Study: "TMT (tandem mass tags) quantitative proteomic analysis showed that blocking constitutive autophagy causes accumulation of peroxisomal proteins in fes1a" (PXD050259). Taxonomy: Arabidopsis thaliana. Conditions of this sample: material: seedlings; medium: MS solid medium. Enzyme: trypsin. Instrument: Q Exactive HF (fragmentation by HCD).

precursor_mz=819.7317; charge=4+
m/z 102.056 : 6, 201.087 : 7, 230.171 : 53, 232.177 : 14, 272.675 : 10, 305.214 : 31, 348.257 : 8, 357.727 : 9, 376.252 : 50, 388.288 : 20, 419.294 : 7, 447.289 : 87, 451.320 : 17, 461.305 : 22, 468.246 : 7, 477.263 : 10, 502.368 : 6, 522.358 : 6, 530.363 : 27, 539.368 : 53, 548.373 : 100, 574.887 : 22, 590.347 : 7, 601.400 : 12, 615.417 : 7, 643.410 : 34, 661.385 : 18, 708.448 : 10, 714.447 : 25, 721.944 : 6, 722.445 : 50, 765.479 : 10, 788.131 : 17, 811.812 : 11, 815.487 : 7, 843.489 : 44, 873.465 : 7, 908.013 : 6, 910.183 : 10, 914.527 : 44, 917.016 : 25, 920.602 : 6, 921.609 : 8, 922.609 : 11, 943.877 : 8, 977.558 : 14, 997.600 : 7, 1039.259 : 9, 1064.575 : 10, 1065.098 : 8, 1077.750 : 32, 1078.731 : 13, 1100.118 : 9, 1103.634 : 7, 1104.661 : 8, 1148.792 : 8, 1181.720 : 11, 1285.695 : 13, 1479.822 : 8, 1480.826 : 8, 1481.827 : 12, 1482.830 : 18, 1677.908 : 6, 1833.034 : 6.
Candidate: [TMTpro]-AAPVAEAPK[TMTpro]PAEEEEAPK[TMTpro]PK[TMTpro] (99%)
Formula: C123[13C]28H247N27[15N]8O43
Intensity explained: 63%
Bonds covered: 11 of 19
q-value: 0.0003
Measured neutral mass: 3274.898 Da
Labelled peaks:
y2	548.373
b2	447.289
y4++	539.368
b1	376.252
b9++	722.445
b7	914.527
b6	843.489
b4	643.410
intact tag	305.214
y2-H2O	530.363
b5	714.447
y11++	917.016
y5++	574.887
y1	451.320
y13+++	788.131
internal APK[TMTpro]	601.400
y14+++	811.812
b18+++	910.183
b15++	1064.575
a1	348.257
y18+++	943.877
a2	419.294
internal PVAEA	468.246
a4	615.417
internal AE	201.087
y11	1833.034
Imm-E	102.056
y11-H2O++	908.013